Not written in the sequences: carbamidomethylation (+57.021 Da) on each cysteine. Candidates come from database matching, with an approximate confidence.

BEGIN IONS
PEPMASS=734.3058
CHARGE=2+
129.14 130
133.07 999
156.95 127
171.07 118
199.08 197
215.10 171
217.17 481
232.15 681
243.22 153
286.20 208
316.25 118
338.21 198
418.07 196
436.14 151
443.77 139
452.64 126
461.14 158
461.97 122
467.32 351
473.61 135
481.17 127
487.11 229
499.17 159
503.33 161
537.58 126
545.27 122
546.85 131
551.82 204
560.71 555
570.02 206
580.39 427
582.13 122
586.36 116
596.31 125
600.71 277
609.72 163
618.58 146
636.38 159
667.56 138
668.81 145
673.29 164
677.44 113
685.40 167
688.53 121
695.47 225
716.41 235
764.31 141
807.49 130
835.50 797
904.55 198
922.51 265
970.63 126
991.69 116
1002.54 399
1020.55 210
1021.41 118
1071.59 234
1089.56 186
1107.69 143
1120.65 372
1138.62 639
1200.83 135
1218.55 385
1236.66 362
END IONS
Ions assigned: 133.07 [y1 +N]; 232.15 [y2 +V]; 338.21 [b3 +ISH]; 467.32 [b4 +E]; 580.39 [b5 +L]; 695.47 [b6 +D]; 1020.55 [b9 +S[+79.9663]AS]; 1107.69 [b10 +S]; 1236.66 [b11 +E]; 215.10 [y2-NH3]; 677.44 [b6-H2O]; 764.31 [b7-H3PO4]; 835.50 [b8-H3PO4]; 922.51 [b9-H3PO4]; 1002.54 [b9-H2O]; 1089.56 [b10-H2O]; 1138.62 [b11-H3PO4]; 1218.55 [b11-H2O]; 570.02 [b11-H3PO4++]; 685.40 [parent-H3PO4++]; 1021.41 [b9 13C]
Top candidate: ISHELDS[+79.9663]ASSEVN (fairly confident)
Molecular formula: C56H91N16O28P
Calculated monoisotopic mass: 1466.5926 Da
Precursor error: +3.0 ppm
Share of listed intensity explained: 49%
Backbone bonds with an ion: 8 of 12
Protein match: Osteopontin (SPP1, P10451)
Residues: 302-314
Observed mass: 1466.597 Da
Order not fixed by the main ion series: I1-H3, S7-S9

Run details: Organism of origin: Homo sapiens. Recorded for this sample: material: fresh frozen brain tissue; clinical group: glioblastoma multiforme. Instrument for these spectra: Orbitrap Fusion Lumos. MS2 resolution: low (0.5 m/z tolerance).